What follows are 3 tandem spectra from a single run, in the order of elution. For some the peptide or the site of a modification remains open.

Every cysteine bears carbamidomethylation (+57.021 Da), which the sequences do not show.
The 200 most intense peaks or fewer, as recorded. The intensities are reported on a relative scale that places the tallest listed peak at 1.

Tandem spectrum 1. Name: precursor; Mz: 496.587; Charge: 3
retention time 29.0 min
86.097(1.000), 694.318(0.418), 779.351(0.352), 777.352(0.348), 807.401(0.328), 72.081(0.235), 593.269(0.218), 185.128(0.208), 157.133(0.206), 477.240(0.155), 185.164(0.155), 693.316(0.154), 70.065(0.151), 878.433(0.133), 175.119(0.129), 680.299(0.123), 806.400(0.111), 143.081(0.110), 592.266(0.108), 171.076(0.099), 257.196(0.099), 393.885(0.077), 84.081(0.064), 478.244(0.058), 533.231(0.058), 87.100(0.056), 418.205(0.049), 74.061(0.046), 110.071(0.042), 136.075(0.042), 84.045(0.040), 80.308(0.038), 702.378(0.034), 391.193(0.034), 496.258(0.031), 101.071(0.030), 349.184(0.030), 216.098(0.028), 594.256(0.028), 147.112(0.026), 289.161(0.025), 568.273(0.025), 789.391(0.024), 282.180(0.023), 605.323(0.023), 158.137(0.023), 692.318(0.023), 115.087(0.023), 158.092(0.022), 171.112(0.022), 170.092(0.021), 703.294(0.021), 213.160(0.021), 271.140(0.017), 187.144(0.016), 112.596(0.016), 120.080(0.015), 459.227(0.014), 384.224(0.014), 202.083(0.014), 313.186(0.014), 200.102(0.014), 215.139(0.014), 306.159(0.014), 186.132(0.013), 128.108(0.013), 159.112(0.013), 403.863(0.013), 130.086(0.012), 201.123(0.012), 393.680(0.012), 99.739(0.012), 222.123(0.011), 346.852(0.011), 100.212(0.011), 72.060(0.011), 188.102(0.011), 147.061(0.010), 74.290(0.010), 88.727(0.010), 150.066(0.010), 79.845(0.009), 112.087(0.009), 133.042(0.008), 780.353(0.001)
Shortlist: unassigned
Seems to contain ions of: LALTDQSSR [z=2] - y1 175.119, b2 185.128, y3 349.184, y4 477.240, y5 592.266, y6 693.316, y7 806.400

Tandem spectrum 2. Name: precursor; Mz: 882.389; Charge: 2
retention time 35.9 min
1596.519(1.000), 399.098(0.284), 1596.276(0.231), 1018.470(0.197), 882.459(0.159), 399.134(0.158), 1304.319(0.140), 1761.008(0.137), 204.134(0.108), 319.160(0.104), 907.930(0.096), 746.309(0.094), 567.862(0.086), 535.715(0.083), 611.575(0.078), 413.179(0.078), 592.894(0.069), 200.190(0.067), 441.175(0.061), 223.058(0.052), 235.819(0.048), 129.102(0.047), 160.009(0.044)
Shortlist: unknown

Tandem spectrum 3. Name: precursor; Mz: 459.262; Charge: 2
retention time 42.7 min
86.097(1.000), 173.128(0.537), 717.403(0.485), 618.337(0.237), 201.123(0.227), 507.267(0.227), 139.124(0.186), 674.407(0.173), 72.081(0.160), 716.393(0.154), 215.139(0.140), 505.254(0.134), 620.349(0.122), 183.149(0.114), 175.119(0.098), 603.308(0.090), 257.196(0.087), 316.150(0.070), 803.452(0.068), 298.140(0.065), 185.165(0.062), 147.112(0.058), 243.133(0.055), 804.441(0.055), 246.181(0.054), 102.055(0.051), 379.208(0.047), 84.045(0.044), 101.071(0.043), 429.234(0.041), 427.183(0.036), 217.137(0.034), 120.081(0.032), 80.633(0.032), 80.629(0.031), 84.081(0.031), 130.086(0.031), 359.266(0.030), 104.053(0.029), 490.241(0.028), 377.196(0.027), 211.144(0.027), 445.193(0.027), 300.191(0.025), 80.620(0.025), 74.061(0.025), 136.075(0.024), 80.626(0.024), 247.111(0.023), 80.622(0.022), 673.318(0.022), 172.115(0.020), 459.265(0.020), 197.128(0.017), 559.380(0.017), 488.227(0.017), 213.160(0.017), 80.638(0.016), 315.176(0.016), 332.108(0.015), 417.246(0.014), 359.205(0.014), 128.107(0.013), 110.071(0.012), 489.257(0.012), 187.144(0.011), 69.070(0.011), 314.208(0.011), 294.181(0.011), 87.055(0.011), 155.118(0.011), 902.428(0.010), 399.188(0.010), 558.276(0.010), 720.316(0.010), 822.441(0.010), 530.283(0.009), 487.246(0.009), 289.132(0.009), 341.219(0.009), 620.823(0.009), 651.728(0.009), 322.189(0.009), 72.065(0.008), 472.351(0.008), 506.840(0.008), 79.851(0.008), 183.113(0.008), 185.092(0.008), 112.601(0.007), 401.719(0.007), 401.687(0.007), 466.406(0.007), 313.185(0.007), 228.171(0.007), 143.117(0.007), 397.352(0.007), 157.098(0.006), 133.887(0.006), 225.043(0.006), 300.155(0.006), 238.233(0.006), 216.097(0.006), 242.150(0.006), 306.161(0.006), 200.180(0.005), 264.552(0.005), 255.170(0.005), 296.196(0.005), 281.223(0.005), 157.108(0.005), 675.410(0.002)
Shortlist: {"ISPIQGFR": "90%"}
Modified residues: none | Protein's organism: Schistosoma mansoni | Residues whose order the peaks leave open: none
What each peak is:
84.045 imm. Q-NH3
86.097 imm. L/I
101.071 imm. Q
120.081 imm. F
157.098 int SP-CO
157.108 y1-H2O
173.128 a2
175.119 y1
183.113 b2-H2O
183.149 int PI-CO
185.092 int SP
201.123 b2
211.144 int PI
242.150 int IQ
322.189 y2
359.205 y6^2
379.208 y3
459.265 prec^2
489.257 y4-H2O
490.241 y4-NH3
507.267 y4
620.349 y5
717.403 y6
804.441 y7
Probable second peptide in the scan: LEDSLLVK [z=2] - y1 147.112, b2 243.133, y2 246.181, y3 359.266, b4 445.193, y4 472.351, b5 558.276, y5 559.380, y6 674.407, y7 803.452

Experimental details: This one is from Schistosoma mansoni. Recorded for this sample: material: esophageal fragment of adult worm; time: adult, 45 days after mouse infection. The proteins underwent trypsin digestion. The experiment used Q Exactive HF as its mass spectrometer.